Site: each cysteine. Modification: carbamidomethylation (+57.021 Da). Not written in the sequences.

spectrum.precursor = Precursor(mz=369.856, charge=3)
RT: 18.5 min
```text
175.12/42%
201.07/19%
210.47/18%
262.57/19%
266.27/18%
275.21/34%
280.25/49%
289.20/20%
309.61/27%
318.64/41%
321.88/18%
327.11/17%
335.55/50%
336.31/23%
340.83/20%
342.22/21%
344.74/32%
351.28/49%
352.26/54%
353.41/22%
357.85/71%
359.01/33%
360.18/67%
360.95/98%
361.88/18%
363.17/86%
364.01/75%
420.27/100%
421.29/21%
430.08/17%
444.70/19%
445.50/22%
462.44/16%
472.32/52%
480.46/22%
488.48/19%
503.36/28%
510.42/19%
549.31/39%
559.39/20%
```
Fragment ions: y1 +R 175.12, y2 +N 289.20, y3 +M 420.27, y4 +E 549.31, y4(2+) 275.21, y5(2+) +S 318.64, b4 472.32, b5 +S 559.39, b5(2+) 280.25, b6(2+) +E 344.74, b3-17 342.22, y3+i 421.29
Best hit: KTEISEMNR
How sure: high
Elemental formula: C44H78N14O17S
Cleavages seen: 5 of 8
Protein: Keratin, type II cytoskeletal 8 (KRT8, P05787)
Position in protein: 304-312
Taxon: Homo sapiens
Precursor neutral mass: 1106.546 Da
Specificity: one end was not made by the enzyme
Stretches of unproven order: K1-I4

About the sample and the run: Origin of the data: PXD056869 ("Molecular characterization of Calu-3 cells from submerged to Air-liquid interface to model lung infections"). The material is from Homo sapiens. The sample: strain: Calu-3; material: lung epithelial cells. Proteolysis: trypsin. Instrument: LTQ Orbitrap Velos; fragmentation: CID. Fragment m/z values are accurate only to about 0.5.